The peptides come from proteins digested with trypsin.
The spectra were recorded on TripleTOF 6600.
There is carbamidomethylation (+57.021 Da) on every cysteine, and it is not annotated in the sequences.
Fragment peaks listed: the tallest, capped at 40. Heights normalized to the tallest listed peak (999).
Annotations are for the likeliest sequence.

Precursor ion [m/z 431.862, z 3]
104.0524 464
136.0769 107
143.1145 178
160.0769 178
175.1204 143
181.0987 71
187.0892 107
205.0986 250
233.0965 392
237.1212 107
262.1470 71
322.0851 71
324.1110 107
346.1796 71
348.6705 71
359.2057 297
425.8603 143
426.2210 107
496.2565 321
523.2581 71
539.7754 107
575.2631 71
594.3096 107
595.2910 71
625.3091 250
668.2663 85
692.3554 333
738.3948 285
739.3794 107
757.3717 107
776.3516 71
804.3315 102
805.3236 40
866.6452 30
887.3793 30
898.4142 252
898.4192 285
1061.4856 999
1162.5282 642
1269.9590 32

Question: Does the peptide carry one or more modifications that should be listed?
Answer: No, there is none to report.

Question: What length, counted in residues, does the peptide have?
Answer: Number of residues: 10.

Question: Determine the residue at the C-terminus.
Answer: R (arginine).

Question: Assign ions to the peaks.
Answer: 175.1204 -> y1 | 262.1470 -> y2 | 359.2057 -> y3 | 496.2565 -> y4 | 625.3091 -> y5 | 738.3948 -> y6 | 898.4192 -> y7 | 1061.4856 -> y8 | 1162.5282 -> y9 | 233.0965 -> b2 | 205.0986 -> a2 | 425.8603 -> parent-H2O+++ | 104.0524 -> imm. M | 136.0769 -> imm. Y

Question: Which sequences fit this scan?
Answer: {"MTYCLEHPSR": 0.99}

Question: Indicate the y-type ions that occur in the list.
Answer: y1, y2, y3, y4, y5, y6, y7, y8 and y9.

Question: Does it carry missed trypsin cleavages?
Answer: No missed sites.